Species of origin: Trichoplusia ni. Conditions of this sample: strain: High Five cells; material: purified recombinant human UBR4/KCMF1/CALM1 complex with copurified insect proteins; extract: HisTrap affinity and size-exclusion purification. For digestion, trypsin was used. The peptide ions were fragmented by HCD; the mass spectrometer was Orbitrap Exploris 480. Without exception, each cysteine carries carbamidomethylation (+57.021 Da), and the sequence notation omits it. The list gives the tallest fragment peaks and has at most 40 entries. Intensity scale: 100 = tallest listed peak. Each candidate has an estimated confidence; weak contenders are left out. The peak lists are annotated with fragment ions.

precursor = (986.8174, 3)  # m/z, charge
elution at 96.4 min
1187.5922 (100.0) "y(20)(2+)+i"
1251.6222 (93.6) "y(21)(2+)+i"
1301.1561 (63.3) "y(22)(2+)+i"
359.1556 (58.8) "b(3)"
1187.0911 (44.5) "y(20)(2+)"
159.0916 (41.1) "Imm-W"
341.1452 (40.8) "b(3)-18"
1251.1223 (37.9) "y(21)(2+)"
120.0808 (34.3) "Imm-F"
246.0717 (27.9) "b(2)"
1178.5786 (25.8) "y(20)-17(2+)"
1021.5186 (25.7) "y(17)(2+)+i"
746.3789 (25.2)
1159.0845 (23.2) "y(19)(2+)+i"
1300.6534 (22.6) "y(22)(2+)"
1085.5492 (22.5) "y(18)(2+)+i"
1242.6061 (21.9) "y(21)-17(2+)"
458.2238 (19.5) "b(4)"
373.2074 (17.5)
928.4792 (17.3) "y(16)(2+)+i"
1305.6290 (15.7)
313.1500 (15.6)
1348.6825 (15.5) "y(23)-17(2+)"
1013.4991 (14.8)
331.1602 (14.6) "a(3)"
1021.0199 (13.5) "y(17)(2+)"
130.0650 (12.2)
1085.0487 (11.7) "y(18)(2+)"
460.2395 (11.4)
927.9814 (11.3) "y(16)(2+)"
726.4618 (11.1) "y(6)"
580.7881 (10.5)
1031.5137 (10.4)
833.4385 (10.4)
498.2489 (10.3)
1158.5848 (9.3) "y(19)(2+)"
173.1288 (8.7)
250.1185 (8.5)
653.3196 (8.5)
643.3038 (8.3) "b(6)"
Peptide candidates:
1) (+43.01)-DSIVQGFQWGTREGPLCEEPIRNVK (35%)